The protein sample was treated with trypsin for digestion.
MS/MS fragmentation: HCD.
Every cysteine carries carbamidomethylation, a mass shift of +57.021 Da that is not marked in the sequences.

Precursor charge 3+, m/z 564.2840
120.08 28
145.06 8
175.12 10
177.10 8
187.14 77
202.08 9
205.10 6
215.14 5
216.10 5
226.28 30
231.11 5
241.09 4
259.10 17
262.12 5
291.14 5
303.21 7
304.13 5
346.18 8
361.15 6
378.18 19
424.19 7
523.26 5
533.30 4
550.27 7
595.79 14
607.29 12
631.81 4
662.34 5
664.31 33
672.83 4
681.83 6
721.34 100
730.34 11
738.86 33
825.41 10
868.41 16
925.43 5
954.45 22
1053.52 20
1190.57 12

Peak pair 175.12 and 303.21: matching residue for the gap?
The spacing comes out at 128.09. That corresponds to lysine (K), residue mass 128.09.

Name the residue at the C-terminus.
Arginine (R)

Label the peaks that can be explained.
| m/z | ion |
|---|---|
| 175.12 | y1 |
| 187.14 | a2 |
| 215.14 | b2 |
| 216.10 | internal-NT |
| 303.21 | y2 |
| 424.19 | internal-NTAH |
| 533.30 | y4 |
| 595.79 | y9²⁺ |
| 662.34 | y5 |
| 672.83 | y11-H2O²⁺ |
| 681.83 | y11²⁺ |
| 730.34 | y12-NH3²⁺ |
| 738.86 | y12²⁺ |
| 825.41 | y6 |
| 954.45 | y7 |
| 1053.52 | y8 |
| 1190.57 | y9 |

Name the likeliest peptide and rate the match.
TINTAHVEYETEKR (0.99)

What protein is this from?
Elongation factor Tu, chloroplastic (tufA, P17746, Chlamydomonas reinhardtii), residues 62 to 75.

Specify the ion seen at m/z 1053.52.
The ion observed at m/z 1053.52 is y8. It represents the last 8 residues (VEYETEKR), charge 1+.

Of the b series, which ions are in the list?
b2.